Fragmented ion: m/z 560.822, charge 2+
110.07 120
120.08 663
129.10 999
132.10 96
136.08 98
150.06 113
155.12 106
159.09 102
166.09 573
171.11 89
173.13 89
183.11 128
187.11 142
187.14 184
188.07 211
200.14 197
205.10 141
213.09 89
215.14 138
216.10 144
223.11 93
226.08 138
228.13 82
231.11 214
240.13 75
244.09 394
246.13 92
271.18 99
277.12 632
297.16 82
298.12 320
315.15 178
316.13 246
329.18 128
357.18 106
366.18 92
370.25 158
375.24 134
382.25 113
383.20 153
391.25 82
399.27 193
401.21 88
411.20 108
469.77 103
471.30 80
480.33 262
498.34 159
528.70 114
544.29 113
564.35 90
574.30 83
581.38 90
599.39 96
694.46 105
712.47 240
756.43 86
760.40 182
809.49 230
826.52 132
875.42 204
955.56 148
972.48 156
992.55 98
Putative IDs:
* KAAKVTLNEF [0.99]
Theoretical neutral mass: 1119.6288 Da
Matched intensity: 42%
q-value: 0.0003
Source protein: ATP-dependent RNA helicase (B0511.6, O61815)
Species: Caenorhabditis elegans
Precursor neutral mass: 1119.629 Da
Stretches of unproven order: none
Annotation:
- 120.08: imm(F)
- 166.09: y1
- 183.11: b2-NH3
- 200.14: b2
- 271.18: b3
- 277.12: y2-H2O
- 329.18: internal-TLN
- 357.18: internal-LNE
- 370.25: internal-AAKV
- 382.25: b4-NH3
- 399.27: b4
- 469.77: b9-NH3++
- 480.33: b5-H2O
- 498.34: b5
- 581.38: b6-H2O
- 599.39: b6
- 694.46: b7-H2O
- 712.47: b7
- 809.49: b8-NH3
- 826.52: b8
- 955.56: b9
- 992.55: y9

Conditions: Sample species: Caenorhabditis elegans. Protein digestion was performed with chymotrypsin.